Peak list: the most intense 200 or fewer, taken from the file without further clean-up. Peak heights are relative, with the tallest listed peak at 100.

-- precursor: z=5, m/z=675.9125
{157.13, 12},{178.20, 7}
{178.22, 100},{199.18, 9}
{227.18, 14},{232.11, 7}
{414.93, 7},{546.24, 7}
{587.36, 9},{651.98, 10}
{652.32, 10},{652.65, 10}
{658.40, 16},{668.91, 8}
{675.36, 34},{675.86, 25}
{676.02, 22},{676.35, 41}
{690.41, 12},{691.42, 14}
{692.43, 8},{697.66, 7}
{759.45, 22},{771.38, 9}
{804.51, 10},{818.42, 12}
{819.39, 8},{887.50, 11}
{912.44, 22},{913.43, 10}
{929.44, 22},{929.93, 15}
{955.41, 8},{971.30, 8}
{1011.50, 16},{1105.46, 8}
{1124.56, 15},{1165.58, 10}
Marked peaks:
y4	587.36
y5 +A	658.40
y6 +T	759.45
y7 +Q	887.50
b18-NH3++	1105.46
a2	232.11
Match: QMGTEC(cam)HYFIC(cam)DVGNREEVYQTAK(gg)AVR, 60%
Precursor neutral mass: 3374.526 Da

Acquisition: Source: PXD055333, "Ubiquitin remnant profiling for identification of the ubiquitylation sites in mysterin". organism=Homo sapiens. Recorded for this sample: strain: HEK293T; material: cells; genotype: mysterin wild type overexpression; extract: K-ε-GG ubiquitin remnant peptide enrichment. The protein sample was treated with trypsin for digestion. Instrument = Orbitrap Fusion Lumos; fragmentation = HCD.